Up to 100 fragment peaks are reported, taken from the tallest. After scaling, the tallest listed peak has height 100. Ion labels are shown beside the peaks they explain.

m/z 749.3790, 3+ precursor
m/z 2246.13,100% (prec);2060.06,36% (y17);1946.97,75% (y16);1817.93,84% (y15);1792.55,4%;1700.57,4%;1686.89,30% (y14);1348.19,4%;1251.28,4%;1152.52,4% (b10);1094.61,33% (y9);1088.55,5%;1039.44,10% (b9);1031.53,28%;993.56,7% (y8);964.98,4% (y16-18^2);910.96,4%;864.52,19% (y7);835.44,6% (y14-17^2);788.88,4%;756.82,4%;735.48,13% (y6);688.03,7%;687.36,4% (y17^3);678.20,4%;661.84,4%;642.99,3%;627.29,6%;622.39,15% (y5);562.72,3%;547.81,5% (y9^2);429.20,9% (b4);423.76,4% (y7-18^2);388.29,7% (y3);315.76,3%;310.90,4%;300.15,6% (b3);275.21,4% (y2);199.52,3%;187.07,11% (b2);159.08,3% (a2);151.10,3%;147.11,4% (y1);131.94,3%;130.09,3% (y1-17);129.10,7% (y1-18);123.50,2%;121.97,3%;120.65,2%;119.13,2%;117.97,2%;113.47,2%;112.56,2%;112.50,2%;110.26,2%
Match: ADLEMQIESLTEELAYLKK and a sodium ion in place of a proton (+21.982 Da), position not fixed by the fragments (confidence 90%)
Protein: Keratin, type I cytoskeletal 10 (KRT10, P13645)
Species: Homo sapiens

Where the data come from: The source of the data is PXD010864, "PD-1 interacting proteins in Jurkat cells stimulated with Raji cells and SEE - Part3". This one is from Homo sapiens. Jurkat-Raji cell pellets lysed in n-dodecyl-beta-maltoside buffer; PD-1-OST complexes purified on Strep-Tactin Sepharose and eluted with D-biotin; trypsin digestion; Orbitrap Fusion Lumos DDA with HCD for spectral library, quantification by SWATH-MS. The protein sample was treated with trypsin for digestion. Which instrument? Orbitrap Fusion Lumos. Where isotope peaks gave a fragment's charge, it was converted to its singly charged m/z.